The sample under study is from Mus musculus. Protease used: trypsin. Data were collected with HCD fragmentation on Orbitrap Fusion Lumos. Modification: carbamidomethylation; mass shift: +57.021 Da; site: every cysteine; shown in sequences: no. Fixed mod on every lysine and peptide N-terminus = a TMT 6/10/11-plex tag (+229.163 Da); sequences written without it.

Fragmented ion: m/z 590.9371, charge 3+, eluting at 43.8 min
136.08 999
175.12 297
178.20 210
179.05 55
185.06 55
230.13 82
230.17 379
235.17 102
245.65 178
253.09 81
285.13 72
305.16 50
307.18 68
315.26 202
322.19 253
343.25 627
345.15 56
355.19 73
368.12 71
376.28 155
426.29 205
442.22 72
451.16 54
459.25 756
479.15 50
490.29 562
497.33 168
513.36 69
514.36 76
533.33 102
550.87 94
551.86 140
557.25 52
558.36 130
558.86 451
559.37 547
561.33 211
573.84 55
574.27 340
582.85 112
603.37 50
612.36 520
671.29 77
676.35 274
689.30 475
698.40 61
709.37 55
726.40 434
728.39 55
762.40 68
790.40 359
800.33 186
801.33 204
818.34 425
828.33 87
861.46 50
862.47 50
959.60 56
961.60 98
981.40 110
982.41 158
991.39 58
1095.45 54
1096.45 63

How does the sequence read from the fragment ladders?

Precursor neutral mass is 1769.789 Da (m/z 590.9371, charge state 3+).

y series, read from the C-terminus, starting from water plus a proton (19.018):
y1 175.12: +156.10 = R
y2 322.19: +147.07 = F
y3 459.25: +137.06 = H
y4 574.27: +115.02 = D
y5 689.30: +115.03 = D
y6 818.34: +129.04 = E
y7 981.40: +163.06 = Y
y8 1095.45: +114.05 = N
What remains between the final y ion and the whole peptide (MH+)? 675.35 = a gap, left open

b-ion series, N-terminus onward, starting at 1.007 (a proton):
b1 343.25: +342.24 = L/I with the terminal +229.16
b2 490.29: +147.04 = M(+15.99)
b3 561.33: +71.04 = A
b4 676.35: +115.02 = D
b5 790.40: +114.05 = N

The peptide LM[+15.9949]ADNYEDDHFR is the match, with a theoretical mass of 1769.788 Da. The mass differences alone cannot distinguish L from I.

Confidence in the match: 0.99
Marked peaks: 175.12: y1 +R; 322.19: y2 +F; 459.25: y3 +H; 230.13: y3^2; 574.27: y4 +D; 689.30: y5 +D; 345.15: y5^2; 818.34: y6 +E; 981.40: y7 +Y; 1095.45: y8 +N; 343.25: b1 +L; 490.29: b2 +M[+15.9949]; 561.33: b3 +A; 676.35: b4 +D; 790.40: b5 +N; 305.16: y2-17; 442.22: y3-17; 557.25: y4-17; 671.29: y5-18; 800.33: y6-18; 426.29: b2-64; 497.33: b3-64; 612.36: b4-64; 726.40: b5-64; 315.26: a1; 533.33: a3; 762.40: a5; 253.09: int. DH; 285.13: int. HF; 368.12: int. DDH; 136.08: imm Y; 230.17: whole tag; 1096.45: y8 iso1